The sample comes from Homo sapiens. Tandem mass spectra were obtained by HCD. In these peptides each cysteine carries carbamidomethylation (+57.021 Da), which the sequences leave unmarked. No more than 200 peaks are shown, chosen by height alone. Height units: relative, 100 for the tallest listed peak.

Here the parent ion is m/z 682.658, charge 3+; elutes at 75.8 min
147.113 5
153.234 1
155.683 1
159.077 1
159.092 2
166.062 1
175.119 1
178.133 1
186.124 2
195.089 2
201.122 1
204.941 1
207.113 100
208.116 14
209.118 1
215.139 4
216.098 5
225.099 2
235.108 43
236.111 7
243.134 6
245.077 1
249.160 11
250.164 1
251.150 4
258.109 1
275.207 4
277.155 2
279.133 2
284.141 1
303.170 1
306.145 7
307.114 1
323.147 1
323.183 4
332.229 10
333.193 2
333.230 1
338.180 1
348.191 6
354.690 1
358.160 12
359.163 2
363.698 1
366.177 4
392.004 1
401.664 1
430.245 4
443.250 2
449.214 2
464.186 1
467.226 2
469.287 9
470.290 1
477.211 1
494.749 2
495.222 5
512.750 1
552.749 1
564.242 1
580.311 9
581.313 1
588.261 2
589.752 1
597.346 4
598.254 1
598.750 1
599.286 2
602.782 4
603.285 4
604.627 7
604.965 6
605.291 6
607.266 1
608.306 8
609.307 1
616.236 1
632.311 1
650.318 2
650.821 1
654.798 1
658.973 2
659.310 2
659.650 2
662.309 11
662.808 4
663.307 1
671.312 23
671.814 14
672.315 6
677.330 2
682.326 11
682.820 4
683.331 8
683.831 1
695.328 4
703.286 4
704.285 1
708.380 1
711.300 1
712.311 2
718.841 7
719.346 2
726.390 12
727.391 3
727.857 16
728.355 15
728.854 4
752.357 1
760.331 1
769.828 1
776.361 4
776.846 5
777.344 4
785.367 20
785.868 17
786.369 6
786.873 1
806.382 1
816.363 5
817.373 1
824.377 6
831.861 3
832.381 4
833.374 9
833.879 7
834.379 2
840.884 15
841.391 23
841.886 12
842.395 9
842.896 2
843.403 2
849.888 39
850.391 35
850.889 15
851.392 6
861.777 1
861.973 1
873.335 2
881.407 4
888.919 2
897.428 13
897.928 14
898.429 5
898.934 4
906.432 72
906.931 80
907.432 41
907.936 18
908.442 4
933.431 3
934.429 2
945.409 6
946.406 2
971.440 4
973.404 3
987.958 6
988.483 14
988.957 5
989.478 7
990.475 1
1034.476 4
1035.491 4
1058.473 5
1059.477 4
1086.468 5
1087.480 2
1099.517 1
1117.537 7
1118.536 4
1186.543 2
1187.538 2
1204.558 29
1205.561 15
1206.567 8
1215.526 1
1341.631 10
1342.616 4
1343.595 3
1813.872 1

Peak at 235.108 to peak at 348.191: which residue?
Observed 113.083, residue mass 113.084, matched to leucine or isoleucine (L/I).

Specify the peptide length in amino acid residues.
17 amino acid residues.

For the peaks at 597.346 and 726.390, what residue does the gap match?
The match is glutamate (E): gap 129.044, residue mass 129.043.

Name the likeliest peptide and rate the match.
AYLEDLHSEFDEQHGKK (near certain, 99%)

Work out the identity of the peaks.
y1+ 147.113, y2+ 275.207, y3+ 332.229, y4+ 469.287, y5+ 597.346, y6+ 726.390, y6++ 363.698, y8+ 988.483, y8++ 494.749, y10+ 1204.558, y10++ 602.782, y11++ 671.312, y12++ 727.857, y13++ 785.367, y14++ 849.888, y15++ 906.432, y15+++ 604.627, y16++ 987.958, y16+++ 658.973, b2+ 235.108, b3+ 348.191, b9+ 1058.473, y6-H2O+ 708.380, y6-H2O++ 354.690, y9-H2O+ 1099.517, y10-H2O+ 1186.543, y11-H2O++ 662.309, y13-H2O++ 776.361, y14-H2O++ 840.884, y15-H2O++ 897.428, a2+ 207.113, int GK 186.124, int HG 195.089, int LE-CO 215.139, int HS 225.099, int LE 243.134, int ED 245.077, int YL-CO 249.160, int LH 251.150, int EQ 258.109, int YL 277.155, int QHG 323.147, int HGK 323.183, int LHS 338.180, int LED 358.160, int DLH 366.177, int LHSE 467.226, int EDLH 495.222, a2+ isotope 208.116, a2+ 2nd isotope 209.118, b2+ isotope 236.111, int YL-CO isotope 250.164, y3+ isotope 333.230, int LED isotope 359.163, y4+ isotope 470.290, y10++ isotope 603.285, y15+++ isotope 604.965, y16+++ isotope 659.310, y16+++ 2nd isotope 659.650, y11-H2O++ isotope 662.808, y11-H2O++ 2nd isotope 663.307, y11++ isotope 671.814, y11++ 2nd isotope 672.315, y6+ isotope 727.391, y12++ isotope 728.355, y12++ 2nd isotope 728.854, y13++ isotope 785.868, y13++ 2nd isotope 786.369, y13++ 3rd isotope 786.873, y14-H2O++ isotope 841.391, y14-H2O++ 2nd isotope 841.886, y14-H2O++ 3rd isotope 842.395, y14++ isotope 850.391, y14++ 2nd isotope 850.889, y14++ 3rd isotope 851.392, y15-H2O++ isotope 897.928, y15-H2O++ 2nd isotope 898.429, y15-H2O++ 3rd isotope 898.934, y15++ isotope 906.931, y15++ 2nd isotope 907.432, y15++ 3rd isotope 907.936, y8+ isotope 989.478, y8+ 2nd isotope 990.475, b9+ isotope 1059.477, y10-H2O+ isotope 1187.538, y10+ isotope 1205.561, y10+ 2nd isotope 1206.567